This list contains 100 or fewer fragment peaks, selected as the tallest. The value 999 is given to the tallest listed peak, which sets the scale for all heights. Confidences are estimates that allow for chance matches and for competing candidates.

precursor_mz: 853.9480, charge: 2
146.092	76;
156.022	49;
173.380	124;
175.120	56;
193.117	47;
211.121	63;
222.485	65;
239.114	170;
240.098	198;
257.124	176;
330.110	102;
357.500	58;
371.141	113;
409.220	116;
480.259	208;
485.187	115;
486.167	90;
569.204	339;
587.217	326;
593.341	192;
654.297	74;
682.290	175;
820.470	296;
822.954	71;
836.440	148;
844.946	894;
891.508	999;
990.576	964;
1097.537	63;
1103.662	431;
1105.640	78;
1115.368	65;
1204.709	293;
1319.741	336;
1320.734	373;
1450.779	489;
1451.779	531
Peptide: QQMDTLVANLLAAYR
Posterior probability: 99%
Modifications: none | Elemental formula: C74H123N21O23S | Precursor mass error: -0.4 ppm | Intensity explained: 83% | Backbone bonds with an ion: 11 of 14 | Order not fixed by the main ion series: N9-L10, A13-Y14
Fragment assignments:
175.120 → y1 +R
409.220 → y3 +AY
480.259 → y4 +A
593.341 → y5 +L
820.470 → y7 +NL
891.508 → y8 +A
990.576 → y9 +V
1103.662 → y10 +L
1204.709 → y11 +T
1319.741 → y12 +D
1450.779 → y13 +M
257.124 → b2 +QQ
239.114 → b2-H2O
240.098 → b2-NH3
371.141 → b3-NH3
485.187 → b4-H2O
486.167 → b4-NH3
587.217 → b5-NH3
1097.537 → b10-NH3
844.946 → parent-H2O²⁺
1320.734 → y12 M+1
1451.779 → y13 M+1

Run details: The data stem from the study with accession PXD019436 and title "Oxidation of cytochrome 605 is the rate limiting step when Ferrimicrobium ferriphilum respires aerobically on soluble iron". This one is from Ferrimicrobium acidiphilum DSM 19497. The study asks which respiratory proteins let the acidophilic actinobacterium Ferrimicrobium acidiphilum oxidise extracellular ferrous iron, combining in situ absorbance kinetics on intact cells with genomic and proteomic analysis. For the proteome, a single cell pellet was digested and fractionated offline into 12 fractions, each analysed by LC-MS/MS. The sample: strain: DSM 19497; material: cells. Protease used: trypsin. Acquired on Orbitrap Fusion with HCD.